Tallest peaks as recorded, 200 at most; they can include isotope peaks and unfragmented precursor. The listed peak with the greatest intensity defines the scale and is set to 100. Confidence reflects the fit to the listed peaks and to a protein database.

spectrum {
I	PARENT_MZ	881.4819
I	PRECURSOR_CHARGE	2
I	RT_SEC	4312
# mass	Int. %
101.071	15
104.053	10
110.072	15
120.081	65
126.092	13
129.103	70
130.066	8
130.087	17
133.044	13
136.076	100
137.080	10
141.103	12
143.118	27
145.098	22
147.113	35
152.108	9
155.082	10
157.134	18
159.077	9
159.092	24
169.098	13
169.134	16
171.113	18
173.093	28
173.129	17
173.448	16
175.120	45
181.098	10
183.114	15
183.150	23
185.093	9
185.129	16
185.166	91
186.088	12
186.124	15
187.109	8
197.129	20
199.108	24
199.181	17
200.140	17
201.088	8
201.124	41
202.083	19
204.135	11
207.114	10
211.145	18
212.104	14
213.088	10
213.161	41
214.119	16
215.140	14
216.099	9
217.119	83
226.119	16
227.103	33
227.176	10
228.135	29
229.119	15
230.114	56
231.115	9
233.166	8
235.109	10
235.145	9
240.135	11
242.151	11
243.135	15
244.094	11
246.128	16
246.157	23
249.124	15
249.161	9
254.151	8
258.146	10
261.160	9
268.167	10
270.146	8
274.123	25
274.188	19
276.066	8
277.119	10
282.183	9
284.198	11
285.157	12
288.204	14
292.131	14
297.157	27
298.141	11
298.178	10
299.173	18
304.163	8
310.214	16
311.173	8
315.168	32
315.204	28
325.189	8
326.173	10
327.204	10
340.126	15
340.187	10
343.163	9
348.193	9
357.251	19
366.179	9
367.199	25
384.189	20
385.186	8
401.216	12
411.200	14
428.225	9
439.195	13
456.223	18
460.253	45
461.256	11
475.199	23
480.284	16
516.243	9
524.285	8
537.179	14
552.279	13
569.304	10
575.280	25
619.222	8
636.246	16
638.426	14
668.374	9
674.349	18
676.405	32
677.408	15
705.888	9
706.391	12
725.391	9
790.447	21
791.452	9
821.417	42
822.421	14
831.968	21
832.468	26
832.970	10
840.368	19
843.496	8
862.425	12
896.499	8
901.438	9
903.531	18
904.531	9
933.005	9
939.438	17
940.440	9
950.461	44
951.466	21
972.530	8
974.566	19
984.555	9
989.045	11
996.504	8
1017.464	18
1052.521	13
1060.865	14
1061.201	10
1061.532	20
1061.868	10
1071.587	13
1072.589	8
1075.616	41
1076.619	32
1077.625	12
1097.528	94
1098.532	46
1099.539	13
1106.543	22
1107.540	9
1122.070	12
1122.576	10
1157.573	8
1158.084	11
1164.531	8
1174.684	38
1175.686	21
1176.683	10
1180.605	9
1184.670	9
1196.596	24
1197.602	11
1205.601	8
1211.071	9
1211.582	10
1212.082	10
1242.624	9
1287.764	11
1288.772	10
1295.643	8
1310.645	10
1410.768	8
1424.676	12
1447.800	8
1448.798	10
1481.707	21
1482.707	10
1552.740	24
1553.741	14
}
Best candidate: NSIC(cam)IVTALNPVIGYK - 99%
Calculated mass: 1760.9495 Da
Precursor error: -0.1 ppm
Bonds covered: 12 of 15
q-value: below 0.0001
Order not shown by the fragments: N1-S2, P11-V12, G14-Y15
Ion assignments: 136.076 immonium Y, 129.103 y(1)-H2O, 1075.616 y(10), 1174.684 y(11), 147.113 y(1), 676.405 y(6), 315.168 b(3), 1076.619 y(10)+i, 297.157 b(3)-H2O, 367.199 y(3), 475.199 b(4), 1175.686 y(11)+i, 790.447 y(7), 202.083 b(2), 974.566 y(9), 903.531 y(8), 130.087 y(1)-NH3, 480.284 y(4), 677.408 y(6)+i, 133.044 immonium C(cam), 1077.625 y(10)+2i, 298.141 b(3)-NH3, 1287.764 y(12), 1176.683 y(11)+2i, 137.080 immonium Y+i, 1288.772 y(12)+i, 1448.798 y(13)+i, 791.452 y(7)+i, 904.531 y(8)+i, 972.530 b(9), 1447.800 y(13)

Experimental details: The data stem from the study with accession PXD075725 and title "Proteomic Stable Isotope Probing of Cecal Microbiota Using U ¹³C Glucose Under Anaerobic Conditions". Proteins extracted from anaerobic cultures, FASP trypsin digestion (30 kDa filters), desalted; 1 µg peptides on XSelect CSH C18 nanoLC, 90 min gradient, Orbitrap Fusion DDA, HCD MS2 at 30,000 resolution, 5 m/z isolation window. Experimental condition: organism: mouse cecal microbiota; treatment: 100% U-13C glucose labelling; medium: deoxygenated M9 medium with 0.3 g/L sodium thioglycolate; setting: anaerobic incubation. The protein sample was treated with trypsin for digestion. Recorded with HCD fragmentation (instrument: Orbitrap Fusion Lumos).